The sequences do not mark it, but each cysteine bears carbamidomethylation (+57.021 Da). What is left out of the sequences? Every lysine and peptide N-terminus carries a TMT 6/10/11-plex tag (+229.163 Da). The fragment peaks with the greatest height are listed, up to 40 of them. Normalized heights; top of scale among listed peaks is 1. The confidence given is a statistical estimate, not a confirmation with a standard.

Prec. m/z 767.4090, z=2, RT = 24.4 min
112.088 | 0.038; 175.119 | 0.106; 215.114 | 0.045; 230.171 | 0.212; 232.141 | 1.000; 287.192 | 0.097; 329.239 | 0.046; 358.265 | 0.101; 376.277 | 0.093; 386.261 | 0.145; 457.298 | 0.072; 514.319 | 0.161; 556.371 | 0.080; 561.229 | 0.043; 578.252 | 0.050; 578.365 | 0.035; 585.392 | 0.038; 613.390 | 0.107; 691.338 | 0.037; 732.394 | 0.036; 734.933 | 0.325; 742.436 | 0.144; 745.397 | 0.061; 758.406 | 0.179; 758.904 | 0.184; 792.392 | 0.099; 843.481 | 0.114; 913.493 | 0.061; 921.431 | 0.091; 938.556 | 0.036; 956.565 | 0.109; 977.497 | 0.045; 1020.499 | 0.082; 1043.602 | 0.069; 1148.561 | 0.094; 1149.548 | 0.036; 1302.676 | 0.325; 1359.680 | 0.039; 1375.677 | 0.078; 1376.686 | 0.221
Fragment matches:
  112.088 immonium R-17
  175.119 y1
  215.114 y2-17
  230.171 intact tag
  232.141 y2
  287.192 b1
  358.265 a2
  386.261 b2
  514.319 b3
  561.229 y6-17
  578.252 y6
  585.392 a4
  613.390 b4
  691.338 y7
  742.436 b5
  758.406 precursor-18^2+
  758.904 precursor-17^2+
  792.392 y8
  843.481 b6
  921.431 y9
  938.556 b7-18
  956.565 b7
  1020.499 y10
  1043.602 b8
  1148.561 y11
  1302.676 b11
Best hit: GVQVETISSGDGR - 99%
Modifications: only the fixed ones | Formula: C60[13C]4H109N18[15N]O24 | Calculated monoisotopic mass: 1532.7997 Da | Precursor mass error: +2.4 ppm | Backbone bonds with an ion: 10 of 12 | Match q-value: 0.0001 | From protein: Peptidyl-prolyl cis-trans isomerase FKBP1A (Fkbp1a, Q62658) | Location: 2-14

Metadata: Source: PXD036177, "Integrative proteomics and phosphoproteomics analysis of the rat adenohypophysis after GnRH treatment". Sample from Rattus norvegicus. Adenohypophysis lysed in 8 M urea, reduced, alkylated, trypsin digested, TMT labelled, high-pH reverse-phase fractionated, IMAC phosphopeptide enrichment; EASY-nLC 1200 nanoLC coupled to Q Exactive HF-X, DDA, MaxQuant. The sample: material: adenohypophysis; multiplexed conditions: negative control and GnRH (gonadorelin) treated. Enzymatic digestion was performed using trypsin. Fragmented by HCD.